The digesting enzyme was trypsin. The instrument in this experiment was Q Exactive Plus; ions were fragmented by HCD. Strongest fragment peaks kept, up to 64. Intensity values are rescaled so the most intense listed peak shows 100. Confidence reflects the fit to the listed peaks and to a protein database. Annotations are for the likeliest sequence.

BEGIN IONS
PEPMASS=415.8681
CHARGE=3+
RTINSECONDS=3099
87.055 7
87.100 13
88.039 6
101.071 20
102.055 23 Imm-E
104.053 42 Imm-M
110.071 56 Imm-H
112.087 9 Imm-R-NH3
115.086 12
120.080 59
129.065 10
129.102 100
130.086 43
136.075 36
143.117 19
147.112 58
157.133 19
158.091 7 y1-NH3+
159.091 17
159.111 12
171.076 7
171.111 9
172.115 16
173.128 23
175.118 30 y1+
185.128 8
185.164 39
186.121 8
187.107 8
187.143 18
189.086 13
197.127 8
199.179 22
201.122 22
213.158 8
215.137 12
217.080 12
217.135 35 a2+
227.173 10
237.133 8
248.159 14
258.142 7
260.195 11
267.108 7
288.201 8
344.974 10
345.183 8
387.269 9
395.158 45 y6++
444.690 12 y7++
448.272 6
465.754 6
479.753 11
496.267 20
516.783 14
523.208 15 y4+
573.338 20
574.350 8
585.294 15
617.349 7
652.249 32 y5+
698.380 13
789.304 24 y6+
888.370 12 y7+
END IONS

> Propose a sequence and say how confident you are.
MLIVHEC[+57.0215]MGR, 0.99

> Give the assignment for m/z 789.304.
The peak at m/z 789.304 belongs to y6+, i.e. the last 6 residues (HECMGR), charge 1+.

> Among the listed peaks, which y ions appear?
y1, y4, y5, y6 and y7.

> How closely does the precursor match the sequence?
The calculated m/z is 415.8682, so the error is -0.3 ppm.

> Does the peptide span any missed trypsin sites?
There are none.